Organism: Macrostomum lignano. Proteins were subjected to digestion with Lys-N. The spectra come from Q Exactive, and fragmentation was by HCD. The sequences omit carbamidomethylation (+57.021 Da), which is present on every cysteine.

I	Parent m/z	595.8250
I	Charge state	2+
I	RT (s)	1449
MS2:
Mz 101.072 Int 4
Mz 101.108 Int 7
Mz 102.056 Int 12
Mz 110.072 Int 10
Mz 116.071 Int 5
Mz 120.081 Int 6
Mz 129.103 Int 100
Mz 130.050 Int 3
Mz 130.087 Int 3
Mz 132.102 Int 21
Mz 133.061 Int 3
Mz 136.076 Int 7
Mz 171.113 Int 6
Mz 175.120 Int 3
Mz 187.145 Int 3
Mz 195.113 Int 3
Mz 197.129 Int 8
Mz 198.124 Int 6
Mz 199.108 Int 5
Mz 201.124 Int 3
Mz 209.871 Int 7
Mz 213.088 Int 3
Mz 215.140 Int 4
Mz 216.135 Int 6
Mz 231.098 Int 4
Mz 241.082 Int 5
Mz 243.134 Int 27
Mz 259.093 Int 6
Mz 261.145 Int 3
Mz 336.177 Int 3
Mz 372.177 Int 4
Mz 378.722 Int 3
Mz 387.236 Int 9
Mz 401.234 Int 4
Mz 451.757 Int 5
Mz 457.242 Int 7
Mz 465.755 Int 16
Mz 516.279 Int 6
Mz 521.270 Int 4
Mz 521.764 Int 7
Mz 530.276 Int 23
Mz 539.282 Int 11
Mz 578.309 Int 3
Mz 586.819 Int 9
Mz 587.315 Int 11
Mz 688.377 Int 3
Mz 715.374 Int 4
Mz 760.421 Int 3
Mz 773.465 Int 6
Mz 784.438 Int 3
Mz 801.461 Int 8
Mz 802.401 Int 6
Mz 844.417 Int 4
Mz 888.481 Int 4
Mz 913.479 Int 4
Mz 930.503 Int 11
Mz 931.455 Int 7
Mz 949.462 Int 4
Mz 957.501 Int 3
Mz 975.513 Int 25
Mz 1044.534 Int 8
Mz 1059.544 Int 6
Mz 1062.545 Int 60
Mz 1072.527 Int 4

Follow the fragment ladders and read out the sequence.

In neutral form, the 2+ precursor at m/z 595.8250 has a mass of 1189.635 Da.

y ladder, read from the C-terminal end, beginning with water plus a proton (19.018):
y1 132.102: +113.084 = L/I
y2 261.145: +129.043 = E
y? 760.421: +499.276 = unidentified residues
y? 888.481: +128.060 = Q
y? 975.513: +87.032 = S
y? 1062.545: +87.032 = S
End of the y ladder to MH+: 128.10 = K

We read the b series from the N-terminus, starting from a proton (1.007):
b2 216.135: +215.128 = maybe K + S; order not shown
b? 688.377: +472.242 = unidentified residues
b? 801.461: +113.084 = L/I
b? 930.503: +129.042 = E
b? 1059.544: +129.041 = E
Interval from the last b ion to the full peptide (MH+ less H2O): 113.09 = L/I

b 688.377 plus y 760.421 differs from the neutral mass plus two protons by 257.15 = maybe E + K, or R + T; order not shown

These steps get as far as KSSQ(257.15 Da)LEEL, leaving the gaps open. Any L could be I.

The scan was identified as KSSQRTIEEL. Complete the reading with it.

257.15 = RT (calculated 257.149)
The peptide's calculated mass is 1189.630 Da.

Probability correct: 99%
Marked peaks: {"101.072": "Imm-Q", "101.108": "a1", "102.056": "Imm-E", "132.102": "y1", "187.145": "int TI-CO", "197.129": "int TI-H2O", "198.124": "b2-H2O", "199.108": "b2-NH3", "215.140": "int TI", "216.135": "b2", "231.098": "int EE-CO", "241.082": "int EE-H2O", "243.134": "y2-H2O", "259.093": "int EE", "261.145": "y2", "336.177": "b6-NH3(2+)", "372.177": "y3-H2O", "401.234": "b7(2+)", "457.242": "b8-NH3(2+)", "465.755": "b8(2+)", "521.270": "b9-H2O(2+)", "521.764": "b9-NH3(2+)", "530.276": "b9(2+)", "586.819": "precursor-H2O(2+)", "688.377": "b6", "760.421": "y6", "773.465": "a7", "784.438": "b7-NH3", "801.461": "b7", "888.481": "y7", "913.479": "b8-NH3", "930.503": "b8", "957.501": "y8-H2O", "975.513": "y8", "1044.534": "y9-H2O", "1059.544": "b9", "1062.545": "y9"}